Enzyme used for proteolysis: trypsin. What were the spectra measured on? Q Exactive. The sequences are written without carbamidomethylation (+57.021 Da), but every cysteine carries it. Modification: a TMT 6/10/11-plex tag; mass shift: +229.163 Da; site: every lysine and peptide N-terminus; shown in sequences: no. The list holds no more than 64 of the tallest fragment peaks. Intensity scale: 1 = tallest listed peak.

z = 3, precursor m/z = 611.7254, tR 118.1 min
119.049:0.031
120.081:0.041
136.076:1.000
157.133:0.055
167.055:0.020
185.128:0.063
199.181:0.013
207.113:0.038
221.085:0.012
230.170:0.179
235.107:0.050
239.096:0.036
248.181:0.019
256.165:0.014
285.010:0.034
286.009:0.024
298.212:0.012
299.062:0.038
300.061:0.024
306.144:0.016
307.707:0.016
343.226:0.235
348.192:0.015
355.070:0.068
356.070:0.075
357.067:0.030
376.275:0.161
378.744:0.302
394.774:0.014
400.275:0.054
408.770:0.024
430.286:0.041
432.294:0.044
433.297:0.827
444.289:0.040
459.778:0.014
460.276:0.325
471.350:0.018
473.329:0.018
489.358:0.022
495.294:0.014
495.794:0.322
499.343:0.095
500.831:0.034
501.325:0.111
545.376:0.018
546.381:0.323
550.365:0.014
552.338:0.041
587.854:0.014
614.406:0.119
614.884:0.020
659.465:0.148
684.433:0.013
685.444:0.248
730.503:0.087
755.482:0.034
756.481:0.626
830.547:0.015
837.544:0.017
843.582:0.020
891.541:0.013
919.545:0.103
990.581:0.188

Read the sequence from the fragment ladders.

The precursor sits at m/z 611.7254 with charge 3+, so the neutral mass is 1832.154 Da.

For the y series, read from the C-terminus and start from water plus a proton (19.018):
y1 376.275: +357.257 = K(+229.16)
y2 433.297: +57.022 = G
y3 546.381: +113.084 = L/I
y4 659.465: +113.084 = L/I
y5 730.503: +71.038 = A
y6 843.582: +113.079 = L/I
MH+ - last y ion: 989.58 = unidentified residues

The b series goes from the N-terminus, and its starting value is a proton (1.007):
b2 430.286: +429.279 = a mass that would fit L/I + S, or T + V, after taking off the terminal +229.16
b3 501.325: +71.039 = A
b4 614.406: +113.081 = L/I
b5 685.444: +71.038 = A
b6 756.481: +71.037 = A
b7 919.545: +163.064 = Y
b8 990.581: +71.036 = A

The steps fix <429.279>ALAAYALALLGK, where a mass stands for residues that they leave open. Any L could be I.

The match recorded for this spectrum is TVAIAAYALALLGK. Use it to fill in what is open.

Gap 429.279 -> (+229.16)-TV (429.279)
The peptide's calculated mass is 1832.154 Da.

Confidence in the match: 0.99
Assigned peaks:
m/z 136.076: immonium Y
m/z 433.297: y2
m/z 756.481: b6
m/z 546.381: y3
m/z 685.444: b5
m/z 990.581: b8
m/z 230.170: cleaved tag
m/z 376.275: y1
m/z 659.465: y4
m/z 614.406: b4
m/z 501.325: b3
m/z 919.545: b7
m/z 730.503: y5
m/z 185.128: int. AI
m/z 157.133: int. AI-28
m/z 235.107: int. AY
m/z 430.286: b2
m/z 207.113: int. AY-28
m/z 843.582: y6
m/z 473.329: a3
m/z 306.144: int. AAY
m/z 348.192: int. YAL
m/z 256.165: int. AIA
m/z 298.212: int. LAL